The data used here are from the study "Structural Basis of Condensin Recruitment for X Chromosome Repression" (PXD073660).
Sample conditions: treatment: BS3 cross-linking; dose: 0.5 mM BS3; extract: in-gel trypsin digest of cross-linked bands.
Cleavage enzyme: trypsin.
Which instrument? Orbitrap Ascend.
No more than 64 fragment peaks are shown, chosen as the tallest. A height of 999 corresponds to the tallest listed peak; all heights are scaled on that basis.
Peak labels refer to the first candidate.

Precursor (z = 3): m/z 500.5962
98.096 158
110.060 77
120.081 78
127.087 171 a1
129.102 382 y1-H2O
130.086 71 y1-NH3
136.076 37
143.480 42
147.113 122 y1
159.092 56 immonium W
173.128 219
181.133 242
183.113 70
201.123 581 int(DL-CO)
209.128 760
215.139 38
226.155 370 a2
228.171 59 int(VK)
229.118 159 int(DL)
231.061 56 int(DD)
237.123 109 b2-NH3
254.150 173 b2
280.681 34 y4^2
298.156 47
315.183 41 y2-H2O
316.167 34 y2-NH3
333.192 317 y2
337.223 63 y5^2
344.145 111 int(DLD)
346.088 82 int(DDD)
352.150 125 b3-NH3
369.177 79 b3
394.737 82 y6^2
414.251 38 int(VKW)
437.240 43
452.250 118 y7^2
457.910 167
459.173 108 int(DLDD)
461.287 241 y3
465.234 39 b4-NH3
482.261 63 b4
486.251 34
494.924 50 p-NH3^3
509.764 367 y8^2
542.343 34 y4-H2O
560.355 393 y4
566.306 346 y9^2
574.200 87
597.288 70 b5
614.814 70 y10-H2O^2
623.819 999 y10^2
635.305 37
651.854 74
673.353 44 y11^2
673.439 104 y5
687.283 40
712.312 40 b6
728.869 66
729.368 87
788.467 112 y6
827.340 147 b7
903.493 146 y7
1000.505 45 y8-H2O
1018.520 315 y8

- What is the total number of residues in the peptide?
  Residues: 12.

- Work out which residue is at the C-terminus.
  Lysine (K).

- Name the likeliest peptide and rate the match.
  {"[Delta:H(2)C(2)]-QVDLDDDIVKWK": 0.85}